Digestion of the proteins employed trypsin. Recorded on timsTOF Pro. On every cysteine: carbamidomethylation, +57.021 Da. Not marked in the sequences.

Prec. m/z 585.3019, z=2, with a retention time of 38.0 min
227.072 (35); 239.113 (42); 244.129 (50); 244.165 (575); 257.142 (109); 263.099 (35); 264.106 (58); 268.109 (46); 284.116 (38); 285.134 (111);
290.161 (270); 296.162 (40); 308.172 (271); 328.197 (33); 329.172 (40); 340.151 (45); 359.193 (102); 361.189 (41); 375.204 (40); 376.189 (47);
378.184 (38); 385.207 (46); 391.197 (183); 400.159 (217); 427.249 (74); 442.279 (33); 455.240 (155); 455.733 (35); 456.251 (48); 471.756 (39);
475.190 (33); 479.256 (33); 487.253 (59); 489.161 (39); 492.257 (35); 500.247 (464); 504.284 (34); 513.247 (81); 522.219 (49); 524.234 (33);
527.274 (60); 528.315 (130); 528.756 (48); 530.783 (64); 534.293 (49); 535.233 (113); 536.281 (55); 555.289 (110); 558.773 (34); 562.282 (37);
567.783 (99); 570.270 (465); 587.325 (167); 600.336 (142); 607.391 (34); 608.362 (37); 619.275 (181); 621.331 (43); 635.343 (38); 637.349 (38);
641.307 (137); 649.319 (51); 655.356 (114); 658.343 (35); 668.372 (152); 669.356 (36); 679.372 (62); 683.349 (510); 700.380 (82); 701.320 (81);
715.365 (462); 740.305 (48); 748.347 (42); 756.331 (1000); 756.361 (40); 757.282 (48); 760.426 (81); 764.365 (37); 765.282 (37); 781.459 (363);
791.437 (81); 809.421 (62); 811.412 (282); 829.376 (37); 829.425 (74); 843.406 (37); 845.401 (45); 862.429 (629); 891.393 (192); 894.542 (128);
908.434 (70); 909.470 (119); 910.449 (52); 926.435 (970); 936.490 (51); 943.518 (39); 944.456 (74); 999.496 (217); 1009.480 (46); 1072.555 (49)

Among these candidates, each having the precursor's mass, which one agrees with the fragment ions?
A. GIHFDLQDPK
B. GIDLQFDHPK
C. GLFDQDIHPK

GIHFDLQDPK (A). Matched b and y ions by option: 14 for A, 5 for B and 4 for C.

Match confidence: 99%
Peak assignments:
244.17  y2
359.19  y3
487.25  y4
600.34  y5
715.37  y6
862.43  y7
999.50  y8
500.25  y8^2+
308.17  b3
455.24  b4
570.27  b5
683.35  b6
811.41  b7
926.44  b8
845.40  y7-17
290.16  b3-18
908.43  b8-18
427.25  a4
655.36  a6
257.14  int(HF-28)
285.13  int(HF)
376.19  int(FDL)
400.16  int(HFD)
513.25  int(IHFD)